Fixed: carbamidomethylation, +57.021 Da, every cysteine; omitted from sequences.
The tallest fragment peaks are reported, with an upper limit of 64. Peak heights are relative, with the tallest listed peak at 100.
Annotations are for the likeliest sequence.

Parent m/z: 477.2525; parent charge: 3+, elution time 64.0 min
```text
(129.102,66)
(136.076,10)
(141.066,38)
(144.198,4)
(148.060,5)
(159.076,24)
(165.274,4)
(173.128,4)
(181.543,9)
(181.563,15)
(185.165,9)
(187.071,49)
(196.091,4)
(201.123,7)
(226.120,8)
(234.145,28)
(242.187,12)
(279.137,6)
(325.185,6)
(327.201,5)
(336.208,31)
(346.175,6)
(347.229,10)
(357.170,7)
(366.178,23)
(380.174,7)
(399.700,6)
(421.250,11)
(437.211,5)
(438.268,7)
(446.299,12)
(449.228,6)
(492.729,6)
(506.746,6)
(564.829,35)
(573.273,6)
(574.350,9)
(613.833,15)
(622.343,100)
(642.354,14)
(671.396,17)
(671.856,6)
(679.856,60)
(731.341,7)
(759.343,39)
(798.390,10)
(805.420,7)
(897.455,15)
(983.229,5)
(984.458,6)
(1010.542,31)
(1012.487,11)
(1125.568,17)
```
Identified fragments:
ion	m/z
y2	234.145
y3	347.229
y4	446.299
y5	574.350
y6++	336.208
y10++	564.829
y11++	622.343
y12++	679.856
b2	187.071
b7	759.343
b7++	380.174
b9	984.458
b9++	492.729
y6-H2O++	327.201
y11-NH3++	613.833
a2	159.076
a7	731.341
internal PQ	226.120
internal IK	242.187
internal PQV	325.185
internal PQVI	438.268
Candidates, best first:
#1 ADDGRPFPQVIKS	secure
Modified residues: none
Molecular formula: C63H100N18O20
Theoretical neutral mass: 1428.7361 Da
Mass error: -0.3 ppm
Intensity explained: 55%
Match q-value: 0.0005
Observed mass: 1428.736 Da
Termini: one end was not made by the enzyme
Order not fixed by the main ion series: G4-F7, K12-S13

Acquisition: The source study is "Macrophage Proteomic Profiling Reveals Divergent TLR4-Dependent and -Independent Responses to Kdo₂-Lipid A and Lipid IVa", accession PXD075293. This sample is of Mus musculus origin. Conditions of this sample: strain: immortalized bone-marrow-derived macrophages (iBMDM); material: cells; genotype: AOAH knockout; treatment: Pam3CSK4 priming then transfected Kdo2-lipid A (double stimulation); time: 6 h priming then 24 h transfection. Proteolytic enzyme: trypsin. Which instrument and fragmentation? LTQ Orbitrap Elite and HCD.